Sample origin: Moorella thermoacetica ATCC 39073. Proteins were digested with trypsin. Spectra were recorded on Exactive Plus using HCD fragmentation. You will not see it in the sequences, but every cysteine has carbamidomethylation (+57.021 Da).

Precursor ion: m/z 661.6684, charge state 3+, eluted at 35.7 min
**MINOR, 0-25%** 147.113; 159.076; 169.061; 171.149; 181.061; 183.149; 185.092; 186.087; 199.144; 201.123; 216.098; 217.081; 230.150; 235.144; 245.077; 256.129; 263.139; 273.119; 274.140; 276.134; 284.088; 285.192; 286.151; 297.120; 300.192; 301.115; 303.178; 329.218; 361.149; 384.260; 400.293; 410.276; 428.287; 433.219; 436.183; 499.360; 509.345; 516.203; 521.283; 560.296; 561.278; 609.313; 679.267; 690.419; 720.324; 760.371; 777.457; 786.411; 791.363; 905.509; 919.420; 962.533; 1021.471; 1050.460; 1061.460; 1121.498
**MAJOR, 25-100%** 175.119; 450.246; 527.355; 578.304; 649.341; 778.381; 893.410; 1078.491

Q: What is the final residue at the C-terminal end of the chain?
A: That is arginine (R).

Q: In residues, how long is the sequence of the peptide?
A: It has 18 residues.

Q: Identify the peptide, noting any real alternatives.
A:
- KTVVVYSQGQDEAGAFQR	99%

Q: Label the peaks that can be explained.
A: 578.304 y(5), 649.341 y(6), 893.410 y(8), 527.355 b(5), 778.381 y(7), 175.119 y(1), 450.246 y(3), 1078.491 y(10), 428.287 b(4), 690.419 b(6), 521.283 y(4), 216.098 SQ internal, 760.371 y(7)-H2O, 245.077 DE internal, 186.087 QG internal, 303.178 y(2), 499.360 a(5), 905.509 b(8), 1021.471 y(9), 329.218 b(3), 410.276 b(4)-H2O, 509.345 b(5)-H2O, 300.192 TVV internal, 1061.460 y(10)-NH3, 286.151 y(2)-NH3, 777.457 b(7), 201.123 TV internal, 235.144 VY-CO internal, 199.144 VV internal, 962.533 b(9), 230.150 b(2), 400.293 a(4), 273.119 SQG internal, 301.115 GQD internal, 217.081 DE-CO internal, 276.134 FQ internal, 433.219 y(3)-NH3, 171.149 VV-CO internal, 263.139 VY internal, 561.278 y(5)-NH3, 436.183 YSQG internal

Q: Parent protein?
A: NADPH-dependent FMN reductase (Moth_0374, Q2RLI1), residues 121 to 138; the same sequence is also encoded elsewhere (other genes: 2).